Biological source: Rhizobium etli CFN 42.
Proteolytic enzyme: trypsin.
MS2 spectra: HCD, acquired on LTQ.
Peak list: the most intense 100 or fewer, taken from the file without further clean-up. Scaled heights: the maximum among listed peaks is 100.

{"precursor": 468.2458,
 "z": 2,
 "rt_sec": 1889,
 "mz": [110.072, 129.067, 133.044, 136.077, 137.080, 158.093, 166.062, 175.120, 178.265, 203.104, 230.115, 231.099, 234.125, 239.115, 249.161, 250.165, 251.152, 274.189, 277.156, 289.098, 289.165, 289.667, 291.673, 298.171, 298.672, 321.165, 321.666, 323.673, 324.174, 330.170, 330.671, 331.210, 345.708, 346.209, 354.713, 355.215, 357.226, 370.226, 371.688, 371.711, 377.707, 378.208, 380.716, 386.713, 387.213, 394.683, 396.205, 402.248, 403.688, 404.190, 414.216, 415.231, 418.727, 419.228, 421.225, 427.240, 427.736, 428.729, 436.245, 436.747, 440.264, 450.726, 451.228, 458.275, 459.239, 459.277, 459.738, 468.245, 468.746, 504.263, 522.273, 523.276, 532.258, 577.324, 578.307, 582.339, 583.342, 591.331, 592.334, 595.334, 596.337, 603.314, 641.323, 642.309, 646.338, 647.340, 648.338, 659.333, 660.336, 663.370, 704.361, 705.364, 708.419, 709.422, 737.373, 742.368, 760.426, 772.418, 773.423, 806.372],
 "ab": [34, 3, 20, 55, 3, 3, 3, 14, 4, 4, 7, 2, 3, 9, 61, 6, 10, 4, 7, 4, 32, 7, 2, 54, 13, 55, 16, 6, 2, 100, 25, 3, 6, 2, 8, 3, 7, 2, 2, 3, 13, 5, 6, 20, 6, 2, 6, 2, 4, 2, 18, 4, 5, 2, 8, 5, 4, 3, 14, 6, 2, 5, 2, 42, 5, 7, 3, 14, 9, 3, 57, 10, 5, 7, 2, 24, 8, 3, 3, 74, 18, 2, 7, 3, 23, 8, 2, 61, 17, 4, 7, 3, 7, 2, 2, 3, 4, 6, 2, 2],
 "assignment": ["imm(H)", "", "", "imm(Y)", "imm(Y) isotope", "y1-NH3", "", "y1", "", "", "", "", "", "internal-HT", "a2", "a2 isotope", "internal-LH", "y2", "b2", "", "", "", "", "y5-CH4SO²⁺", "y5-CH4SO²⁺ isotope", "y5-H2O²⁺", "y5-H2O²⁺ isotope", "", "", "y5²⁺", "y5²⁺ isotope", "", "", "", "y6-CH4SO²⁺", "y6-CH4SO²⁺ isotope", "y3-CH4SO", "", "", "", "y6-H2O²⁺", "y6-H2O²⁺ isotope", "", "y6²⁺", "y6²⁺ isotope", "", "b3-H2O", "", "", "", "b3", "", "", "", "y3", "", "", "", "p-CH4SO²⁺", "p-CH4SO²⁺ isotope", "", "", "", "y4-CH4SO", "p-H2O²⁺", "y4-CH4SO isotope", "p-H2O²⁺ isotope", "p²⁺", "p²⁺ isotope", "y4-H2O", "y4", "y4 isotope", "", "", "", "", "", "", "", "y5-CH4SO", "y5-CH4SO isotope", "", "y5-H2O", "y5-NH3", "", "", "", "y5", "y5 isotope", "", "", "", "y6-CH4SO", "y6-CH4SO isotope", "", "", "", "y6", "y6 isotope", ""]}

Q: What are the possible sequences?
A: {"YLHTM[Oxidation]VR": 0.99}

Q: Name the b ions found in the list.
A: b2 and b3.